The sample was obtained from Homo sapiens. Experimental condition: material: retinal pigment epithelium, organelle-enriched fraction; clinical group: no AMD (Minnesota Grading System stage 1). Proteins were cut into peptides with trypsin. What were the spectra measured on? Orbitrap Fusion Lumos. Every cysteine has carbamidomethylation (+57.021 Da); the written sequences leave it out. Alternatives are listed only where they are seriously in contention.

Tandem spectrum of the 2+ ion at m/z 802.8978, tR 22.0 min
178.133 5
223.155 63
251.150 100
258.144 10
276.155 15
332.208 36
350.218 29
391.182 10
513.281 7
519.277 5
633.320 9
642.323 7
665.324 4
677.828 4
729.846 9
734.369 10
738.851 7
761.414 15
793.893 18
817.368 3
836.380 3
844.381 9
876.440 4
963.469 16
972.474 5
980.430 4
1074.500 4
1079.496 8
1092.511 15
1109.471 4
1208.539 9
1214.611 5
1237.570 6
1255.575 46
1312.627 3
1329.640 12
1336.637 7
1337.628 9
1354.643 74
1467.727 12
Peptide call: HLVYESDKNKDEK
Reliability: 99%
PTMs: none; Calculated mass: 1603.7842 Da; Mass error: -2.0 ppm; Bond coverage: 12 of 12; Protein: Reticulocalbin-1 (RCN1, Q15293); Residues: 287-299; Organism: Homo sapiens; Order not shown by the fragments: none
Ions assigned: 223.155 a2, 251.150 b2, 258.144 y2-H2O, 276.155 y2, 332.208 b3-H2O, 350.218 b3, 391.182 y3, 513.281 b4, 519.277 y4, 633.320 y5, 642.323 b5, 665.324 b11++, 677.828 y11++, 729.846 b12++, 734.369 y12++, 761.414 y6, 793.893 precursor-H2O++, 844.381 b7, 876.440 y7, 963.469 y8, 972.474 b8, 1074.500 y9-H2O, 1092.511 y9, 1214.611 b10, 1237.570 y10-H2O, 1255.575 y10, 1329.640 b11, 1336.637 y11-H2O, 1337.628 y11-NH3, 1354.643 y11, 1467.727 y12